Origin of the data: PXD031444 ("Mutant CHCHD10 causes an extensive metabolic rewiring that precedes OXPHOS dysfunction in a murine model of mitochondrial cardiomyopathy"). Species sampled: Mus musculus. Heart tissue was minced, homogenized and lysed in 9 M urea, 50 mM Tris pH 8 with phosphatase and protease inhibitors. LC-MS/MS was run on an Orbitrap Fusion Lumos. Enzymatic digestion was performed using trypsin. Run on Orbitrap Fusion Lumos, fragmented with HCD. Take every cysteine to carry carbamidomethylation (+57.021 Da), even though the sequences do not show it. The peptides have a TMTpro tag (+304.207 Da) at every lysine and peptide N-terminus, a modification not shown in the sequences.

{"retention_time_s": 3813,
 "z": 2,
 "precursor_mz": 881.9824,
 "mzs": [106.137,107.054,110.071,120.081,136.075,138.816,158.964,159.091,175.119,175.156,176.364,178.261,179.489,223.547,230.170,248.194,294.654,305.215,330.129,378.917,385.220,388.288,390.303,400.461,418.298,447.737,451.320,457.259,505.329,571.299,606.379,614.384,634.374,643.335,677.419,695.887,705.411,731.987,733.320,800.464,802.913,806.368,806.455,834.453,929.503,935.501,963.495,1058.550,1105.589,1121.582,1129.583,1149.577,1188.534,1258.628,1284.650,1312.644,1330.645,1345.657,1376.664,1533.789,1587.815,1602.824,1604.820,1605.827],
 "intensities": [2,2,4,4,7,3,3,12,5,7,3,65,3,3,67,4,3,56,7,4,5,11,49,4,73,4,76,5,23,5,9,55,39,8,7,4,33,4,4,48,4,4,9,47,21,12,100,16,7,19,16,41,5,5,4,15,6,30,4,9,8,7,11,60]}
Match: ISEAEEWYK
Match probability: 0.99
Runners-up: none found
Formula: C69[13C]14H125N13[15N]4O24
Calculated mass: 1761.9434 Da
Error: +3.9 ppm
Backbone bonds with an ion: 8 of 8
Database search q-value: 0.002
Protein match: Desmin (Des, P31001)
Organism: Mus musculus
Precursor neutral mass: 1761.950 Da
Peptide ends: one end was not made by the enzyme
Peak identities: 963.50 -> b6; 451.32 -> y1; 418.30 -> b1; 305.22 -> whole tag; 614.38 -> y2; 390.30 -> a1; 800.46 -> y3; 834.45 -> b5; 1149.58 -> b7; 634.37 -> b3; 705.41 -> b4; 1345.66 -> y8; 505.33 -> b2; 929.50 -> y4; 1121.58 -> a7; 1129.58 -> y6; 1058.55 -> y5; 1312.64 -> b8; 159.09 -> imm W; 935.50 -> a6; 806.46 -> a5; 606.38 -> a3; 136.08 -> imm Y; 330.13 -> internal-EAE; 677.42 -> a4; 1258.63 -> y7; 1284.65 -> a8